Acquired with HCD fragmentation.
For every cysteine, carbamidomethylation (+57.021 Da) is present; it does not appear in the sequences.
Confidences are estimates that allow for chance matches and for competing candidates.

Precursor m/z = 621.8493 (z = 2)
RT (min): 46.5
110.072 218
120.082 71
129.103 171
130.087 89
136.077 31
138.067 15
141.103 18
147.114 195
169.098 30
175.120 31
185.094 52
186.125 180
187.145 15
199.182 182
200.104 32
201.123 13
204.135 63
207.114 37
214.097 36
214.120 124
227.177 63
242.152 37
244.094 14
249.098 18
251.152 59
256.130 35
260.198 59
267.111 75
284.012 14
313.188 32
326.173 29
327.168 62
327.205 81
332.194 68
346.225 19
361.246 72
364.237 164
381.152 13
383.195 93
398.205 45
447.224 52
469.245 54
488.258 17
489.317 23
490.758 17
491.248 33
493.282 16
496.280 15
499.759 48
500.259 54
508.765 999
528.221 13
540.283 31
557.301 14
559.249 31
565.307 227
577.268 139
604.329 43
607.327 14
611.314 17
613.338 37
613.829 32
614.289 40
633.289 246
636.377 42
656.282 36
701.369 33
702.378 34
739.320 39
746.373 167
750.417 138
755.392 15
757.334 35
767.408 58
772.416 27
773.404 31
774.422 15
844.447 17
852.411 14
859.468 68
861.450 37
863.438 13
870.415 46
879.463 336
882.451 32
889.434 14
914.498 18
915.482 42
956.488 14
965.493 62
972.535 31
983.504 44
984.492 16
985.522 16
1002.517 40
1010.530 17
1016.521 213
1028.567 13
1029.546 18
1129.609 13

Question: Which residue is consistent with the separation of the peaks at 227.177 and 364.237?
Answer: The residue matching the gap of 137.060 is histidine (H), residue mass 137.059.

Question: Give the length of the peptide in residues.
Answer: Residues: 10.

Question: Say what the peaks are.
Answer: imm. H 110.07, imm. F 120.08, y1-H2O 129.10, y1-NH3 130.09, y1 147.11, a2 199.18, b2 227.18, internal EN 244.09, internal HE-H2O 249.10, internal LH 251.15, y2 260.20, internal HE 267.11, b3-H2O 346.23, y3 361.25, b3 364.24, internal HEN 381.15, b4 493.28, y8-H2O++ 499.76, y8-H2O++ isotope 500.26, y8++ 508.77, internal HENF 528.22, b9-NH3++ 540.28, y9++ 565.31, b5 607.33, prec-NH3++ 613.34, y5 636.38, y6 750.42, y7-H2O 861.45, y7 879.46, b7 882.45, b8-H2O 965.49, b8 983.50, y8 1016.52, y9 1129.61

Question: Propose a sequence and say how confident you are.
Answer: ILHENFQTLK - 99%

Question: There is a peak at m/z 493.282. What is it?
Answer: m/z 493.282, ion b4, the first 4 residues (ILHE), charge 1+.